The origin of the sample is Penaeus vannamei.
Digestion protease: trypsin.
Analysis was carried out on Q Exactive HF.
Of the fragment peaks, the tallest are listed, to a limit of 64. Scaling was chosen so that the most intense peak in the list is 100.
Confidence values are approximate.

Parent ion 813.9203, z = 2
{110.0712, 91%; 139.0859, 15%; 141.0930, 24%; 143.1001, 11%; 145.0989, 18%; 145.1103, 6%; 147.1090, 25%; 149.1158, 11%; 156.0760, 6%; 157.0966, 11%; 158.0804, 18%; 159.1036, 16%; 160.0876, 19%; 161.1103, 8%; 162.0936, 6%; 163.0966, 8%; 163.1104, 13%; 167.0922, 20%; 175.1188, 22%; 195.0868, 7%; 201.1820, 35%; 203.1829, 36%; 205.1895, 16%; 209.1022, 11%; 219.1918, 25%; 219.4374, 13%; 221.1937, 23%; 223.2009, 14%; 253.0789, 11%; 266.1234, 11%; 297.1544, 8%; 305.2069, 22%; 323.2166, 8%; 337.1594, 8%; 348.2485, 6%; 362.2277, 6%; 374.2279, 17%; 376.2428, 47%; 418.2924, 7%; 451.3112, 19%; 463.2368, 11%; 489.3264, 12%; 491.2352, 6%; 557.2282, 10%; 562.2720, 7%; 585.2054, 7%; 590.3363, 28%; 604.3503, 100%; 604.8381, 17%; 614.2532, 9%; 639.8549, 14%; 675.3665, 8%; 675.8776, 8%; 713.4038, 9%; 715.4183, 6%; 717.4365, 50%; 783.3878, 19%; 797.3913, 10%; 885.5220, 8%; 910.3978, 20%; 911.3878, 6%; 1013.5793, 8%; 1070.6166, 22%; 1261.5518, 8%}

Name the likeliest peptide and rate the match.
* [iTRAQ8plex]-AIDIPAQGHAASGD	99%

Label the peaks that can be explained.
imm. H = 110.0712; internal GHA = 266.1234; internal PAQ = 297.1544; whole tag = 305.2069; internal GHAA = 337.1594; a1 = 348.2485; b1 = 376.2428; b2 = 489.3264; y6 = 557.2282; b3 = 604.3503; y7 = 614.2532; b10++ = 639.8549; b11++ = 675.3665; b4 = 717.4365; b6 = 885.5220; y10 = 910.3978; b7 = 1013.5793; b8 = 1070.6166

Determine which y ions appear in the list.
y6, y7 and y10.

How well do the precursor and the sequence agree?
The calculated m/z comes out at 813.9231, for an error of -3.4 ppm.

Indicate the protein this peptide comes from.
Trypsin (C7M84_012957, A0A3R7M720), residues 144 to 157; number of other genes with the same peptide: 11.